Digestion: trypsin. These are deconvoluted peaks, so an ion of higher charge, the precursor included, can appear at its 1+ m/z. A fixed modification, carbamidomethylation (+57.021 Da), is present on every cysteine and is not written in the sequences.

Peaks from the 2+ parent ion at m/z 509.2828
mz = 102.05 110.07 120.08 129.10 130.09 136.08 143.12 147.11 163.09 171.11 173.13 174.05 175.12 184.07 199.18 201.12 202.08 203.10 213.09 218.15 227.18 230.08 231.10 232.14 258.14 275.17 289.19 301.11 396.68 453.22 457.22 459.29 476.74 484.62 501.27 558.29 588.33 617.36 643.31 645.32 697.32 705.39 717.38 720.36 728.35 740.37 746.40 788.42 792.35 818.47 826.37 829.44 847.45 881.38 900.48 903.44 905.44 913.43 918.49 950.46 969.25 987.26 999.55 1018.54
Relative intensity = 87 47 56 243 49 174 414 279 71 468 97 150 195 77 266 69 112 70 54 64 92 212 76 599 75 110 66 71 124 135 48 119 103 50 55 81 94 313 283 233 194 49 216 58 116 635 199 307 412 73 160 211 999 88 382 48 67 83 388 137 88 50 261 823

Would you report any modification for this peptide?
Negative.

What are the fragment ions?
| m/z | ion |
|---|---|
| 147.11 | y1 +K |
| 218.15 | y2 +A |
| 289.19 | y3 +A |
| 617.36 | y6 +TNL |
| 746.40 | y7 +E |
| 847.45 | y8 +T |
| 918.49 | y9 +A |
| 171.11 | b2 +VA |
| 129.10 | y1-H2O |
| 130.09 | y1-NH3 |
| 201.12 | y2-NH3 |
| 829.44 | y8-H2O |
| 900.48 | y9-H2O |
| 143.12 | a2 |
| 102.05 | immonium E |

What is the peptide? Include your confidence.
* VATETNLAAK (0.99)

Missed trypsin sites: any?
None present.

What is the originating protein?
mitochondrial processing peptidase (LOC107803821, A0A1S4B2T3, Nicotiana tabacum), residues 106 to 115 (shared; other genes: 1).

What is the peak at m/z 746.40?
The annotation at m/z 746.40 is y7, which stands for the last 7 residues (ETNLAAK), charge 1+.

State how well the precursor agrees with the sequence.
m/z (calc) = 509.2824; error = +0.8 ppm.